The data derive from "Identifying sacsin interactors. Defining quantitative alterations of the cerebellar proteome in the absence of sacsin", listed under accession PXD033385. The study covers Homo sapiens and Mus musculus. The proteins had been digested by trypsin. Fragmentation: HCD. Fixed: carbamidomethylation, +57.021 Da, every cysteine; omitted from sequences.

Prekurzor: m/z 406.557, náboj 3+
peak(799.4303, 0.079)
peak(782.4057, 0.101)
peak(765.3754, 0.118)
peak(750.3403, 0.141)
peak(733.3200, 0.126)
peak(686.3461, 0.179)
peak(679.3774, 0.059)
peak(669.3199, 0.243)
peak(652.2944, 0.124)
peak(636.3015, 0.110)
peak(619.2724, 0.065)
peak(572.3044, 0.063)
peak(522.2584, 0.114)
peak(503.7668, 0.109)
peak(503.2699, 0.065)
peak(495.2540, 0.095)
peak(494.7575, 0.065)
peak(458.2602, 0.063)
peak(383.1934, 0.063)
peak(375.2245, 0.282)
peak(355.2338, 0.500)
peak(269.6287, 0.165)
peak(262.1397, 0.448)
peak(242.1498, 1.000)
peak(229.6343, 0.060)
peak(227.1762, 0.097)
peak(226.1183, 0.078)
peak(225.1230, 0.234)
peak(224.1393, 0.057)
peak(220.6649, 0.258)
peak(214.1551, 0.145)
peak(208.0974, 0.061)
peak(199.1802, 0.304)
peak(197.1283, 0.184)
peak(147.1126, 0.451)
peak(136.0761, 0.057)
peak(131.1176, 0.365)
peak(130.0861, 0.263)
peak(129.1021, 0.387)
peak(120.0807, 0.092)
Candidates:
1) IQLINNM(+15.99)LDK: 99%
PTMs: oxidation on M7
Chemical formula: C52H92N14O17S
Monoisotopic mass: 1216.6486 Da
Matched intensity: 69%
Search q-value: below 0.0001
Neutral mass: 1216.649 Da
What each peak is:
129.1021,y1-H2O
130.0861,y1-NH3
147.1126,y1
199.1802,int(LI-CO)
214.1551,a2
224.1393,b2-H2O
225.1230,b2-NH3
227.1762,int(LI)
242.1498,b2
262.1397,y2
355.2338,b3
375.2245,y3
458.2602,y4-CH4SO
522.2584,y4
572.3044,y5-CH4SO
619.2724,y5-NH3
636.3015,y5
679.3774,b6-NH3
686.3461,y6-CH4SO
733.3200,y6-NH3
750.3403,y6
799.4303,y7-CH4SO